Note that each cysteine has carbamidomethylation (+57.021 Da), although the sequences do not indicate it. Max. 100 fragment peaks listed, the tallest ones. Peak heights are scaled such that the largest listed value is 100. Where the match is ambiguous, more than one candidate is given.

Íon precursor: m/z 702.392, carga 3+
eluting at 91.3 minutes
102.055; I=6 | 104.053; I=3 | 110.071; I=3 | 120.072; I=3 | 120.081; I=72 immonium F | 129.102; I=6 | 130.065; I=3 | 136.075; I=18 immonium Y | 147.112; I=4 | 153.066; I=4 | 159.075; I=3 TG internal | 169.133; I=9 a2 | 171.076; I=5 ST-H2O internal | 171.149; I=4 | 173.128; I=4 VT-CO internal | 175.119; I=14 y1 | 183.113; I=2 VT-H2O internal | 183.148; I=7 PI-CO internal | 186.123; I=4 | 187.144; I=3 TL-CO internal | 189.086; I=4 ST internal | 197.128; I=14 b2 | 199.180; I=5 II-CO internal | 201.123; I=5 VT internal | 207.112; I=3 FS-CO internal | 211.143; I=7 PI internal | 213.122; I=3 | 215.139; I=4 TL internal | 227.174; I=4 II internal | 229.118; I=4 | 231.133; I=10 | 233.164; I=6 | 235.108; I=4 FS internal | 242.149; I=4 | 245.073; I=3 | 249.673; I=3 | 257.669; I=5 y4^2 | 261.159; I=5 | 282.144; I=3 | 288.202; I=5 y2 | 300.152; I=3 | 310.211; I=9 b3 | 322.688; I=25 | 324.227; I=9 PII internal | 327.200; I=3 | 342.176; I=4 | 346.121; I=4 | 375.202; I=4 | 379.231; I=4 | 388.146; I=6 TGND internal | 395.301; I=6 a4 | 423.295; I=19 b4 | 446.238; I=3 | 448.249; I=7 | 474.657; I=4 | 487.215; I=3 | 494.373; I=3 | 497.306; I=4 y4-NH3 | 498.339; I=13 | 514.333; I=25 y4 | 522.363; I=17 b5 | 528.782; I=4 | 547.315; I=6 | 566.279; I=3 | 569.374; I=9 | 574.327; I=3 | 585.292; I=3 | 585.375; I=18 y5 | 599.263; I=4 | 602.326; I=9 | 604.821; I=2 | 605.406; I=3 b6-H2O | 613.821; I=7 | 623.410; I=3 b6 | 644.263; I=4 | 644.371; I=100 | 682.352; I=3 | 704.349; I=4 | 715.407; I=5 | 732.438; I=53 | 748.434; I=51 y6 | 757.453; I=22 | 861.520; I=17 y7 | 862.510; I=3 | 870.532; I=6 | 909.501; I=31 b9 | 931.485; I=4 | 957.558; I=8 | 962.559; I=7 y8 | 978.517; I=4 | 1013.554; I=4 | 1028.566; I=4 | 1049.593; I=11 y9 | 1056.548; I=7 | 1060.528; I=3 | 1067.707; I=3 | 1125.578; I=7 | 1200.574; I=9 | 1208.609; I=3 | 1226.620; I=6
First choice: VPIIVTGNDFSTLYAP(+15.99)LIR
Match confidence: likely, 70%
Competing matches: something unlisted (unlikely, 30%)

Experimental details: Organism of origin: Marchantia polymorpha. Experimental condition: run type: fraction series; material: thallus with rhizoids; pooled conditions: Tak-1, Tak-2, Mpfer-1, Mpmri-1; extract: strong cation exchange fractionation; fraction: SCX fraction 8. Enzyme: trypsin. Which instrument and fragmentation? Q Exactive Plus and HCD.